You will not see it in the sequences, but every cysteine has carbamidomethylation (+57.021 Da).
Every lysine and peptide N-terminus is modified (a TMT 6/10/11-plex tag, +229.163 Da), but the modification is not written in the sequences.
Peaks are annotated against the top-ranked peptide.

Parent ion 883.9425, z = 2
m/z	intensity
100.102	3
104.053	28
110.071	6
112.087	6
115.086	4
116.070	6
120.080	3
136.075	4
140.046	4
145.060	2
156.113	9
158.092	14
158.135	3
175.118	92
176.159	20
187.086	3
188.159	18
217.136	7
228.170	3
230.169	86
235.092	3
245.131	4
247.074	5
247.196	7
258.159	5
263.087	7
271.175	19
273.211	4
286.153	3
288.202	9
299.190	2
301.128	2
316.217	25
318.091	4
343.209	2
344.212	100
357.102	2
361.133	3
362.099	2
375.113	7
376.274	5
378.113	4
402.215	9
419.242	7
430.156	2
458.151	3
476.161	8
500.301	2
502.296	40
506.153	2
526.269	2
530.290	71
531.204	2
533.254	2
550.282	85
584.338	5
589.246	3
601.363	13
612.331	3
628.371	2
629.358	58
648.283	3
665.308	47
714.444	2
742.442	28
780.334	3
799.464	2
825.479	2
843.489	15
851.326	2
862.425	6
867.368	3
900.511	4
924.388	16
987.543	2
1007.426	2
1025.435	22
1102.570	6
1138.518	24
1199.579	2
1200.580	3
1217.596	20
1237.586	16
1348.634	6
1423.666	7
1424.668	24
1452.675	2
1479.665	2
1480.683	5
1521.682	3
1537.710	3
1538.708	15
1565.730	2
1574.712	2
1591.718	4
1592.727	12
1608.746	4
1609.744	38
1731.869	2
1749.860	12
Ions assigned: 175.118 -> y1; 288.202 -> y2; 419.242 -> y3; 550.282 -> y4; 665.308 -> y5; 780.334 -> y6; 867.368 -> y7; 924.388 -> y8; 1025.435 -> y9; 1138.518 -> y10; 1237.586 -> y11; 1423.666 -> y12; 344.212 -> b1; 530.290 -> b2; 629.358 -> b3; 742.442 -> b4; 843.489 -> b5; 900.511 -> b6; 987.543 -> b7; 1102.570 -> b8; 1217.596 -> b9; 1348.634 -> b10; 1479.665 -> b11; 158.092 -> y1-NH3; 271.175 -> y2-NH3; 402.215 -> y3-NH3; 533.254 -> y4-NH3; 648.283 -> y5-NH3; 1007.426 -> y9-H2O; 612.331 -> b3-NH3; 825.479 -> b5-H2O; 1199.579 -> b9-H2O; 316.217 -> a1; 502.296 -> a2; 601.363 -> a3; 714.444 -> a4; 145.060 -> internal-GS; 217.136 -> internal-ML-CO; 235.092 -> internal-MM-CO; 245.131 -> internal-ML; 247.074 -> internal-DM; 258.159 -> internal-WV-CO; 263.087 -> internal-MM; 286.153 -> internal-WV; 318.091 -> internal-SDD; 361.133 -> internal-TGSD; 362.099 -> internal-DDM; 375.113 -> internal-GSDD; 378.113 -> internal-DMM; 104.053 -> immonium M; 112.087 -> immonium R-NH3; 230.169 -> whole tag; 1200.580 -> b9-H2O 13C
Sequences that fit:
* NWVLTGSDDMMLR | confident, 99%
PTMs: only the fixed ones
Elemental formula: C73[13C]4H124N19[15N]O23S2
Mass error: +0.6 ppm
Explained intensity: 77%
Bonds covered: 12 of 12
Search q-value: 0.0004
Species: Nematostella vectensis
Observed mass: 1765.870 Da

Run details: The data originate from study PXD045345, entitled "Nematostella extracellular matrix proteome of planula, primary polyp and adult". Sample: Nematostella vectensis. Sample details: material: decellularized mesoglea (extracellular matrix). Protease for the digest: trypsin. The instrument was Q Exactive.